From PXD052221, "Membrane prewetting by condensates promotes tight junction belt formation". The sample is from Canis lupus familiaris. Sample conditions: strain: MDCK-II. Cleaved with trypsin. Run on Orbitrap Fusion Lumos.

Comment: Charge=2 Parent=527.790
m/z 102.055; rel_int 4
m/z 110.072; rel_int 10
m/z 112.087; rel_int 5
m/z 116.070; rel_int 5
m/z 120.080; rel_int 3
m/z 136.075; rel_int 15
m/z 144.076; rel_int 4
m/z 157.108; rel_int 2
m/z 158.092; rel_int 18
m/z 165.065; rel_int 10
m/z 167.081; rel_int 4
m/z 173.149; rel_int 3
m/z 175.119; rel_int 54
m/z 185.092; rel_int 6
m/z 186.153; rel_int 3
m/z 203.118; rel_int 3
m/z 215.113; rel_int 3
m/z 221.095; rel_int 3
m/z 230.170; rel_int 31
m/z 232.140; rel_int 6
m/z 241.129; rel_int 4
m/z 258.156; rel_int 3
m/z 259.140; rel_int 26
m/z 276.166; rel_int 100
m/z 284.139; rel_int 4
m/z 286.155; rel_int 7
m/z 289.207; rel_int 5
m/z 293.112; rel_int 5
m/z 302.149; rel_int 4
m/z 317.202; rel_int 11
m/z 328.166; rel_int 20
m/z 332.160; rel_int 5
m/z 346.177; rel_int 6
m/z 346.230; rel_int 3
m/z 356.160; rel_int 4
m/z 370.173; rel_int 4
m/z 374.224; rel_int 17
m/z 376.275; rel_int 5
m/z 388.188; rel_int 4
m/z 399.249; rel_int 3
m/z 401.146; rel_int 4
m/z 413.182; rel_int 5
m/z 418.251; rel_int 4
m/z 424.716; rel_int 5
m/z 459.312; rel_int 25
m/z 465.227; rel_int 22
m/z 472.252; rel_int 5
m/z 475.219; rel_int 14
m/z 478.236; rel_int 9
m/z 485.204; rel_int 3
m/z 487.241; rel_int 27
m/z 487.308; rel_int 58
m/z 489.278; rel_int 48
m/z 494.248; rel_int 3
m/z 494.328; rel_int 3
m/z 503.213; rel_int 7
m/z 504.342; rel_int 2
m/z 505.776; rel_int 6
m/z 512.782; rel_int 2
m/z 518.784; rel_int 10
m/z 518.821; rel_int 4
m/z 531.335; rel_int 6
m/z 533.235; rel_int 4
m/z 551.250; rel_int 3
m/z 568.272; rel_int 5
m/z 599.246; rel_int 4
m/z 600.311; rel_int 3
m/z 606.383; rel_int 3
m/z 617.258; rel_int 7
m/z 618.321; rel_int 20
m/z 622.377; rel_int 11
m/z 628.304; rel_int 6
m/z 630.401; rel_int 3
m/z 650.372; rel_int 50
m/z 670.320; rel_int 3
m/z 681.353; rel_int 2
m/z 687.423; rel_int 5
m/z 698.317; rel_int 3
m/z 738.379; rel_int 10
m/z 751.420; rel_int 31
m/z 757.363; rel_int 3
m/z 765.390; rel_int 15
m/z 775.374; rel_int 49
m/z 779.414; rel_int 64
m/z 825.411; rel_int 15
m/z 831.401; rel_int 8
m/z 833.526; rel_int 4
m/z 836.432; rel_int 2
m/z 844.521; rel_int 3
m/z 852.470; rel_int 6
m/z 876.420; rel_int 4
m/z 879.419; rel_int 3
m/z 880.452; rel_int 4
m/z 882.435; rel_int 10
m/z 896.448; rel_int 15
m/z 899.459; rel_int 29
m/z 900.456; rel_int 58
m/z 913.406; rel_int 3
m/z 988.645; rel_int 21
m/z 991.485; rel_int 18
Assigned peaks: 276.166 (y2+), 779.414 (b5+), 487.308 (b3+), 175.119 (y1+), 650.372 (b4+), 230.170 (tag ion), 751.420 (a5+), 259.140 (y2-NH3+), 459.312 (a3+), 158.092 (y1-NH3+), 374.224 (b2+), 136.075 (imm Y), 622.377 (a4+), 317.202 (b1+), 738.379 (y6+), 518.784 (prec-H2O++), 289.207 (a1+), 568.272 (y4+), 293.112 (int(YE)), 112.087 (imm R-NH3), 102.055 (imm E), 258.156 (y2-H2O+), 551.250 (y4-NH3+), 346.230 (a2+), 681.353 (y5+), 157.108 (y1-H2O+)
First choice: [+229.1629]-SGIYETR [99%]
PTMs: a TMT 6/10/11-plex tag on the N-terminus; Calculated monoisotopic mass: 1053.5658 Da; Bond coverage: 6 of 6